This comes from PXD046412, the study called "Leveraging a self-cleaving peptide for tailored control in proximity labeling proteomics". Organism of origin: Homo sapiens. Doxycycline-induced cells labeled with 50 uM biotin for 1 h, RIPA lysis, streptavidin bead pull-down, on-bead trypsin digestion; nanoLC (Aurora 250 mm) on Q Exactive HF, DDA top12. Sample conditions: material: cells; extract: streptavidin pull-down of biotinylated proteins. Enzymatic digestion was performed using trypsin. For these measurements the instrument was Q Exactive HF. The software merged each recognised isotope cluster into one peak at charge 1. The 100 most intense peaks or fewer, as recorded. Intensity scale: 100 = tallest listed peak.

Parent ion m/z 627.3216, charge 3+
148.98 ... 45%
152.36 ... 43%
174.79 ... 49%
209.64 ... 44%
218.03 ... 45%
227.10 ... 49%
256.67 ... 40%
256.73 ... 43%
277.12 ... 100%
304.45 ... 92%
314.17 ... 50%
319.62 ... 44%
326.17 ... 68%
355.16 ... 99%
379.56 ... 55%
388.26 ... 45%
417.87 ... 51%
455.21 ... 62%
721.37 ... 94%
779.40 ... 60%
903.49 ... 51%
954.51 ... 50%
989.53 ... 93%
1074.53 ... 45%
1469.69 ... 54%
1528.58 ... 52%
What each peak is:
ion	m/z
y3 +LQK	388.26
y6 +DEF	779.40
y8 +PL	989.53
b2 +FE	277.12
Peptide: FEFPEQLPLDEFLQK
Assignment confidence: fairly confident
Mods: none
Elemental formula: C90H130N18O26
Monoisotopic mass: 1878.9404 Da
Precursor error: +1.4 ppm
Matched intensity: 20%
Bond coverage: 4 of 14
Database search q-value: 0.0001
From protein: Ubiquitin carboxyl-terminal hydrolase 7 (USP7, Q93009)
Protein's organism: Homo sapiens
Observed mass: 1878.943 Da
Residues whose order the peaks leave open: F1-E2, F3-L7, P8-L9, D10-F12, L13-K15